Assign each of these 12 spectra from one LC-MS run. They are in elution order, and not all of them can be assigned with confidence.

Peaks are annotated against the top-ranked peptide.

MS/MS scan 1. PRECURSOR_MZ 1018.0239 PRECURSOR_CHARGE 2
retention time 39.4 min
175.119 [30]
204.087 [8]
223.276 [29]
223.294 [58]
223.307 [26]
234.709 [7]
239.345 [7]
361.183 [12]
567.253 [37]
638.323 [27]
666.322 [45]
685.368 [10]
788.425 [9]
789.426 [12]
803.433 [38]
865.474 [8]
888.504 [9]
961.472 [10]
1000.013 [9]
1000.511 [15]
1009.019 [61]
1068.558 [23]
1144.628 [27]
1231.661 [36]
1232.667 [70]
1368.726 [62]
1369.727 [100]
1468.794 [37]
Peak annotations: {"y1": 175.119, "y3": 361.183, "b6": 567.253, "a7": 638.323, "b7": 666.322, "y7": 788.425, "y7 isotope": 789.426, "parent-NH3 2+": 1009.019, "y11": 1144.628, "y12": 1231.661, "y12 isotope": 1232.667, "y13": 1368.726, "y13 isotope": 1369.727}
Possible peptides:
- LSGGDHVHSGTVVGKLEGER at M+1: high
Modified residues: none; Calculated mass: 2033.0290 Da; Matched intensity: 64%; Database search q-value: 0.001

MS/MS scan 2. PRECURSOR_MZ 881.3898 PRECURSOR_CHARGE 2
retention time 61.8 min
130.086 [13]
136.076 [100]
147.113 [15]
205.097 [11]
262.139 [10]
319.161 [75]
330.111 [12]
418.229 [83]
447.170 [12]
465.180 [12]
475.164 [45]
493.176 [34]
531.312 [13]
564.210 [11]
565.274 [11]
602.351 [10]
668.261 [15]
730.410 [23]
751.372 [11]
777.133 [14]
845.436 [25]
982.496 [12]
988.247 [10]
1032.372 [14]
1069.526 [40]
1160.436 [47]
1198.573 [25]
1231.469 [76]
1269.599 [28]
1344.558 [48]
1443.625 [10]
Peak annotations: {"y1-NH3": 130.086, "Imm-Y": 136.076, "y1": 147.113, "y2": 262.139, "y3": 319.161, "b3": 330.111, "y4": 418.229, "a4": 465.180, "b4-H2O": 475.164, "b4": 493.176, "y5": 531.312, "b5": 564.210, "y6": 602.351, "y7": 730.410, "y8": 845.436, "y9": 982.496, "b9": 1032.372, "y10": 1069.526, "b10": 1160.436, "y11": 1198.573, "b11": 1231.469, "y12": 1269.599, "b12": 1344.558, "b13": 1443.625}
Possible peptides:
- C(+39.99)VSYAESHDQAIVGDK: moderate

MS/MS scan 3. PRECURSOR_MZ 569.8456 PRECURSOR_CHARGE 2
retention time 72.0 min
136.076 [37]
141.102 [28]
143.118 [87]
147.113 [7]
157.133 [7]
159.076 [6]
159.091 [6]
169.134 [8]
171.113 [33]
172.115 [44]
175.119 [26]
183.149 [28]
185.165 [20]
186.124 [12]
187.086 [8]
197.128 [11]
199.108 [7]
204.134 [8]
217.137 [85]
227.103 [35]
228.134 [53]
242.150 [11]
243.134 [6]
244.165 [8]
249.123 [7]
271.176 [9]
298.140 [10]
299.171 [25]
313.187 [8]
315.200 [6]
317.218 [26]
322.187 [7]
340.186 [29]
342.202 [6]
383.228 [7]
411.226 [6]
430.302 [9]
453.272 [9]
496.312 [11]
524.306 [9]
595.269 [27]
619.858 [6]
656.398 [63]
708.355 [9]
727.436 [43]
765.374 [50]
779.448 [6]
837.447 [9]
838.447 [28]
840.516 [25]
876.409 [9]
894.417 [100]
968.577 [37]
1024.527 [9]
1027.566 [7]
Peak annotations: {"a2": 143.118, "y1": 147.113, "b2": 171.113, "y2-H2O": 186.124, "y2": 204.134, "b3": 228.134, "int. GAI": 242.150, "a4": 271.176, "int. APE": 298.140, "b4": 299.171, "int. GAIA": 313.187, "y3": 317.218, "int. PEI": 340.186, "int. IAPE": 411.226, "y4": 430.302, "int. PEIL": 453.272, "y6": 656.398, "y7": 727.436, "y8": 840.516, "y10": 968.577}
Possible peptides:
- AVGAIAPEILGK: very high
Modified residues: none; Calculated mass: 1137.6758 Da; Matched intensity: 43%; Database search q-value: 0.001; Source protein: Chlorophyll a-b binding protein, chloroplastic (KK1_030194, A0A151RZX1)

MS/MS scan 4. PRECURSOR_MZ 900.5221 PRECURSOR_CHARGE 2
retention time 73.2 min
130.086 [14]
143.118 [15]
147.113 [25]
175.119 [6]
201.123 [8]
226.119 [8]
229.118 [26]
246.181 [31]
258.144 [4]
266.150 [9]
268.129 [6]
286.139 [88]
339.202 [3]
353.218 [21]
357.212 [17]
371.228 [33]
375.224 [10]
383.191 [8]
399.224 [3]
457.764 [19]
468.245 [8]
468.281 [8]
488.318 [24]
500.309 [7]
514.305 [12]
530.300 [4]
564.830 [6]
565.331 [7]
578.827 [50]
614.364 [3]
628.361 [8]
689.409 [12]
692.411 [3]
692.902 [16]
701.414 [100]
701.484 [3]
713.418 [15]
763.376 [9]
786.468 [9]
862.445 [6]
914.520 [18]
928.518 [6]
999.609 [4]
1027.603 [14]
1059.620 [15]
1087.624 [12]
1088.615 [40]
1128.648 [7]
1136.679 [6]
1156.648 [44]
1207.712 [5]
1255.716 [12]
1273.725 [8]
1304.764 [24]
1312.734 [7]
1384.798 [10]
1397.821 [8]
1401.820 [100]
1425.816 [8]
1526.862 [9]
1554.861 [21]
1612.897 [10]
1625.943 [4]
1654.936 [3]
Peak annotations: {"y1-NH3": 130.086, "y1": 147.113, "a2": 201.123, "int. PQ": 226.119, "b2": 229.118, "y2": 246.181, "a3": 258.144, "int. PPA": 266.150, "b3-H2O": 268.129, "b3": 286.139, "int. PQI": 339.202, "y3-H2O": 357.212, "a4": 371.228, "y3": 375.224, "int. DGIP": 383.191, "b4": 399.224, "int. PQIE": 468.245, "y13-H2O 2+": 692.411, "y13-NH3 2+": 692.902, "y13 2+": 701.414, "y6": 713.418, "y15 2+": 786.468, "b11": 1087.624, "y10": 1136.679, "y11": 1207.712, "y12": 1304.764, "b13": 1312.734, "y13-NH3": 1384.798, "a14": 1397.821, "y13": 1401.820, "b14": 1425.816, "a15": 1526.862, "b15": 1554.861}
Possible peptides:
- LDGIPPAPR(+14.02)GVPQIEVK: high
Modified residues: methylation on R9; Calculated mass: 1799.0305 Da; Matched intensity: 62%; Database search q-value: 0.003; Source protein: Stromal 70 kDa heat shock-related protein, chloroplastic (KK1_017786, A0A151T835)

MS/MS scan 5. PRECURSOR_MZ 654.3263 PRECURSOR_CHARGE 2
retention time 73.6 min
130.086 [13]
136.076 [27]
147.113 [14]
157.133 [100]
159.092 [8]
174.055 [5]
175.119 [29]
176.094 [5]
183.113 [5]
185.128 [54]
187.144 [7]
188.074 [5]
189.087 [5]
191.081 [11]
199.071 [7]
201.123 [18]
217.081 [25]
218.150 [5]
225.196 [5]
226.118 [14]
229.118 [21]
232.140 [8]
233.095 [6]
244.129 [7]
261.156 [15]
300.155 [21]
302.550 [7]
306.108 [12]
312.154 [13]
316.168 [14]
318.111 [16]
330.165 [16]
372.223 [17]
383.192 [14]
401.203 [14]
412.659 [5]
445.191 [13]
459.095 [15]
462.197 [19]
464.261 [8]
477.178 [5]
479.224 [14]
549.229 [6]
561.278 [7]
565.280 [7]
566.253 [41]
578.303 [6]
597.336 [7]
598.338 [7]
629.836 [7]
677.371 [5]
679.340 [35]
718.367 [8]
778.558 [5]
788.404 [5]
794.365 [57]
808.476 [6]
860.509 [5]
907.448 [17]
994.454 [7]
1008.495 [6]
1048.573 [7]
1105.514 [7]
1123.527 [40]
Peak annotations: {"y1-NH3": 130.086, "y1": 147.113, "a2": 157.133, "Imm-W": 159.092, "int. LS-H2O": 183.113, "b2": 185.128, "int. DT-CO": 189.087, "int. DT-H2O": 199.071, "int. LS": 201.123, "int. DT": 217.081, "int. LD": 229.118, "y2-NH3": 244.129, "y2": 261.156, "b3": 300.155, "int. SW(+31.99)": 306.108, "int. LDT-H2O": 312.154, "int. LDT": 330.165, "b4-H2O": 383.192, "b4": 401.203, "int. DTLD": 445.191, "y3-NH3": 462.197, "y3": 479.224, "y4-NH3": 549.229, "y4": 566.253, "y5": 679.340, "y6": 794.365, "y7": 907.448, "y8": 1008.495, "y9-H2O": 1105.514, "y9": 1123.527}
Possible peptides:
- ALDTLDLSW(+31.99)NK: high
Modified residues: dioxidation on W9; Calculated mass: 1306.6405 Da; Matched intensity: 68%; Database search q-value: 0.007; Source protein: DNA-damage-repair/toleration protein DRT100 family (KK1_046384, A0A151QRF6)

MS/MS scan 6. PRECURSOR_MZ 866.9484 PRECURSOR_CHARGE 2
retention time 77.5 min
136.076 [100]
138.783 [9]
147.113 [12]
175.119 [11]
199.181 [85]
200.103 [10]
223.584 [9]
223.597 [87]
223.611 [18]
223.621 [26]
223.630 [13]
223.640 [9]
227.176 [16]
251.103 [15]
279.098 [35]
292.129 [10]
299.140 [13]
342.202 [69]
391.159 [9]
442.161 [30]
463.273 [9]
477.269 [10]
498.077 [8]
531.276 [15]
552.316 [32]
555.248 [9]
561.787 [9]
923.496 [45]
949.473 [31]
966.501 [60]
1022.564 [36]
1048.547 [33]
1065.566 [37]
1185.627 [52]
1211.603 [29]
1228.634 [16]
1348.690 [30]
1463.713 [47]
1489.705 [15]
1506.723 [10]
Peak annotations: {"Imm-Y": 136.076, "y1": 175.119, "a2": 199.181, "b2": 227.176, "int. DY-CO": 251.103, "int. DY": 279.098, "b3": 342.202, "int. DYY": 442.161, "y4": 552.316, "int. IDYY": 555.248, "y7-NH3": 949.473, "y7": 966.501, "y8-NH3": 1048.547, "y8": 1065.566, "y9-NH3": 1211.603, "y9": 1228.634, "y11-NH3": 1489.705, "y11": 1506.723}
Possible peptides:
- LIDYYVNEK(+43.01)YTLR: high
Modified residues: carbamylation on K9; Calculated mass: 1731.8832 Da; Matched intensity: 57%; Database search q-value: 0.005

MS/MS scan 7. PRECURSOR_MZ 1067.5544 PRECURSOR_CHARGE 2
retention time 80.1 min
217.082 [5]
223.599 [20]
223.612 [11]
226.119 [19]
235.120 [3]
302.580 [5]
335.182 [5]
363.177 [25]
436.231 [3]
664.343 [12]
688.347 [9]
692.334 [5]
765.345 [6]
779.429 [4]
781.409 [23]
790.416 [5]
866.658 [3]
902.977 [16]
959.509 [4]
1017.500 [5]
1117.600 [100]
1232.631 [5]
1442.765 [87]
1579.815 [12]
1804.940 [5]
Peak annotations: {"b2": 217.082, "int. PQ": 226.119, "int. HP": 235.120, "int. PQH": 363.177, "y3": 436.231, "a6": 664.343, "int. PQHPLD": 688.347, "b6": 692.334, "y13-H2O 2+": 781.409, "y13 2+": 790.416, "y15 2+": 902.977, "y16 2+": 959.509, "b9": 1017.500, "y9": 1117.600, "y10": 1232.631, "y12": 1442.765, "y13": 1579.815, "y15": 1804.940}
Possible peptides:
- SEIPQHPLDPLTIQEFNR: high
Modified residues: none; Calculated mass: 2133.0855 Da; Matched intensity: 87%; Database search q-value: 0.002; Source protein: Amine oxidase (KK1_015779, A0A151SZV1)

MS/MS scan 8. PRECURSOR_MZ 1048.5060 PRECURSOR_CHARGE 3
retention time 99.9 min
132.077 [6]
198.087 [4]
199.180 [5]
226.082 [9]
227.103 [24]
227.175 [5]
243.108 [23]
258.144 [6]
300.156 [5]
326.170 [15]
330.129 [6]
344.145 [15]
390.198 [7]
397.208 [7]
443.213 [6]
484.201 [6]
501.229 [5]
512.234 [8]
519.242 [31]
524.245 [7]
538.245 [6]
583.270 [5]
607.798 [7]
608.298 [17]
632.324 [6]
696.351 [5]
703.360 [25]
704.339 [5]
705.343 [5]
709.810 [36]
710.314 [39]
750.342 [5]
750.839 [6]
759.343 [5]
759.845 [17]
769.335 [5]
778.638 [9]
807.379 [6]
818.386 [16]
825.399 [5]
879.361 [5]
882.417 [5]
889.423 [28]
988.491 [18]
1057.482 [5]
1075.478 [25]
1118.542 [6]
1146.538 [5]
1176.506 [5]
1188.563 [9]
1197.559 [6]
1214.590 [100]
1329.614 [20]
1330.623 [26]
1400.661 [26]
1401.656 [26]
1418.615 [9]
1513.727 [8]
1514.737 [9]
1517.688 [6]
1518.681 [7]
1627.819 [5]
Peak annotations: {"int. LL-CO": 199.180, "b2-NH3": 226.082, "int. EP": 227.103, "int. LL": 227.175, "b2": 243.108, "y2-H2O": 258.144, "int. LAD": 300.156, "int. PEV": 326.170, "int. DDV": 330.129, "int. LDD": 344.145, "y3": 390.198, "int. LADP": 397.208, "int. VLDD": 443.213, "y4-H2O": 501.229, "int. PEVAD": 512.234, "y4": 519.242, "b10 2+": 538.245, "int. PEVADA": 583.270, "y11 2+": 607.798, "y5": 632.324, "y6": 703.360, "b13 2+": 709.810, "b13 2+ isotope": 710.314, "b14-H2O 2+": 750.342, "b14-NH3 2+": 750.839, "b14 2+": 759.343, "b15-NH3 2+": 807.379, "y7": 818.386, "b8": 879.361, "y8": 889.423, "y9": 988.491, "b10": 1075.478, "b11": 1188.563, "y11-NH3": 1197.559, "y11": 1214.590, "y12": 1329.614, "y12 isotope": 1330.623, "y13": 1400.661, "y13 isotope": 1401.656, "b13": 1418.615, "y14": 1513.727, "y14 isotope": 1514.737, "b14": 1517.688, "b14 isotope": 1518.681}
Possible peptides:
- NQEPHTN(+0.98)GPVLDDVLLADPEVADAIENEK: very high
Modified residues: deamidation on N7; Calculated mass: 3142.4942 Da; Matched intensity: 85%; Source protein: glutamate synthase (ferredoxin) (KK1_032080, A0A151RUY7)

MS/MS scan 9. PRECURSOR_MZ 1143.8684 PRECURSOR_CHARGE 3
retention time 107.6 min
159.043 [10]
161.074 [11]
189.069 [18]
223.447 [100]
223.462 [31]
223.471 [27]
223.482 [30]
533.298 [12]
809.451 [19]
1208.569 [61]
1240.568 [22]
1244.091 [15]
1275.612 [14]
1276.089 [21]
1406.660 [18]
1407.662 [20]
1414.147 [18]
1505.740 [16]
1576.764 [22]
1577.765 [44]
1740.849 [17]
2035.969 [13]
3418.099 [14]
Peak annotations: {"a2": 161.074, "b2": 189.069, "y5": 533.298, "y7": 809.451, "y11": 1275.612, "y12": 1406.660, "y12 isotope": 1407.662, "y13": 1505.740, "y14": 1576.764, "y14 isotope": 1577.765}
Possible peptides:
- GMVDSLFQAPM(+15.99)EAGTHYAVMSSYEYLSTGLR at M+2: low

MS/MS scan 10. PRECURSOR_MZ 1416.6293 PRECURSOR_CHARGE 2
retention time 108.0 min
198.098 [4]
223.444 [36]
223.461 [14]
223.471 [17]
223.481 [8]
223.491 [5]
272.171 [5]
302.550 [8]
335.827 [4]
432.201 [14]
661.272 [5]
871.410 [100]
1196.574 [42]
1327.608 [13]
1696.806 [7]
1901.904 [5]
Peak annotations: {"y2": 272.171, "y3": 432.201, "y5": 661.272, "y7": 871.410, "y10": 1196.574, "y11": 1327.608, "y15": 1696.806}
Possible peptides:
- TYMDAGEYGFGLQAMPLDPLNDC(+57.02)PR at M+1: high
Modified residues: carbamidomethylation on C23; Calculated mass: 2830.2401 Da; Matched intensity: 65%; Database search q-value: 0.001; Source protein: Amine oxidase (KK1_015779, A0A151SZV1)

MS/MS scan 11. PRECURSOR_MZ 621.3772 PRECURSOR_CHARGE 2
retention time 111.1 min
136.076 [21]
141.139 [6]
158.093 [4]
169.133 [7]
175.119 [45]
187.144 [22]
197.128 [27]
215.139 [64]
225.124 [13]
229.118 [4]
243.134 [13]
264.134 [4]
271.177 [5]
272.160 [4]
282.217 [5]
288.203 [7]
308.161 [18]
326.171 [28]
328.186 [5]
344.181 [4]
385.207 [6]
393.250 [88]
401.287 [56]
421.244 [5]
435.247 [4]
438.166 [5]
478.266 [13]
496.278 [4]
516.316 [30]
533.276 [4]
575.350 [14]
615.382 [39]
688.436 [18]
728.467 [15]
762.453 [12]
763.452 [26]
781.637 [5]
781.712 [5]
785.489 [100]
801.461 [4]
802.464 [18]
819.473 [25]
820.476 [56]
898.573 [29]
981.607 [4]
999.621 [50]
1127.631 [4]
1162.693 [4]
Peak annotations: {"y1-NH3": 158.093, "y1": 175.119, "a2": 215.139, "b2-H2O": 225.124, "int. DL": 229.118, "b2": 243.134, "y2-NH3": 271.177, "int. TLG": 272.160, "y2": 288.203, "b3-H2O": 326.171, "int. LVD": 328.186, "b3": 344.181, "int. GLVD": 385.207, "y7 2+": 393.250, "y3": 401.287, "b5-H2O": 496.278, "y4": 516.316, "y5": 615.382, "y6": 728.467, "y7": 785.489, "y8": 898.573, "y9-H2O": 981.607, "y9": 999.621}
Possible peptides:
- EITLGLVDLLR: moderate

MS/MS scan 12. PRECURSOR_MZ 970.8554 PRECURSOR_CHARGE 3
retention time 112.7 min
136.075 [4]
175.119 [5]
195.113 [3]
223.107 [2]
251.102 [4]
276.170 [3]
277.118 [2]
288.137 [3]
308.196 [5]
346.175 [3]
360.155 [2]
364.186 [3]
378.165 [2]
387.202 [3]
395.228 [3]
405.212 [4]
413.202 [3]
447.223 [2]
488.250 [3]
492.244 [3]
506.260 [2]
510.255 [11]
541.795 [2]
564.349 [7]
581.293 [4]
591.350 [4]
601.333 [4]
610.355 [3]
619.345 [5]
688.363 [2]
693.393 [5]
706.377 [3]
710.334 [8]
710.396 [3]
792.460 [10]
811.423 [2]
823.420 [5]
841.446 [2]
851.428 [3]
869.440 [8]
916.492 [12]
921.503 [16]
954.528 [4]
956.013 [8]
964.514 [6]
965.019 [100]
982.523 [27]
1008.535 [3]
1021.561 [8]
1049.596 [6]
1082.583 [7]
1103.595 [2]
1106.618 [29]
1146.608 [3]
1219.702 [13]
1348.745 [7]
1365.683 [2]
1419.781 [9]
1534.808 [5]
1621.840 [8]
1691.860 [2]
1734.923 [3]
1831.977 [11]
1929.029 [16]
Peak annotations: none made
Possible peptides: no confident match

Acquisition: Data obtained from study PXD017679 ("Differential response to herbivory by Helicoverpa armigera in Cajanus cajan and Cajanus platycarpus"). The biological material was derived from Cajanus cajan. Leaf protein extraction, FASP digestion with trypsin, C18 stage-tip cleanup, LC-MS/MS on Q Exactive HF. Conditions of this sample: material: leaf. For digestion, trypsin was used. Recorded on Q Exactive HF.